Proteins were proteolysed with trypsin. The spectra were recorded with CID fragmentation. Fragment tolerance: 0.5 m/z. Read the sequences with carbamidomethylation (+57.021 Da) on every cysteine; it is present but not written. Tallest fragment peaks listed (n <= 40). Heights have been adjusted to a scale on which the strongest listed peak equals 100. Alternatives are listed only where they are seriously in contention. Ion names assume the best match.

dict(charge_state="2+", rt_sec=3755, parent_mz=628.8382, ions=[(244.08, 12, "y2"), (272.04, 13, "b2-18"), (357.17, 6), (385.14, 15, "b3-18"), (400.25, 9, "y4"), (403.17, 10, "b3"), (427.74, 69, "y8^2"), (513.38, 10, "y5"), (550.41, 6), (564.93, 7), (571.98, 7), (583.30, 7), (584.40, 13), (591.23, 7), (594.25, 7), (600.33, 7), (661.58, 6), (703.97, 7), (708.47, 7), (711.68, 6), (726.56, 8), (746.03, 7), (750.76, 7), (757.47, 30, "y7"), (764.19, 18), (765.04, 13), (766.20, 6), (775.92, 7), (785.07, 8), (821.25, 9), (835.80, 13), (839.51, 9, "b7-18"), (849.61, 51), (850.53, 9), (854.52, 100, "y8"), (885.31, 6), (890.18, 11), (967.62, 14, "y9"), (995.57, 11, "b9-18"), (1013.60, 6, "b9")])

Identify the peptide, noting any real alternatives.
ECLPPFLGVPK (confident)

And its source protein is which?
Rho GTPase-activating protein 33 (Arhgap33, Q80YF9, Mus musculus), residues 1058 to 1068.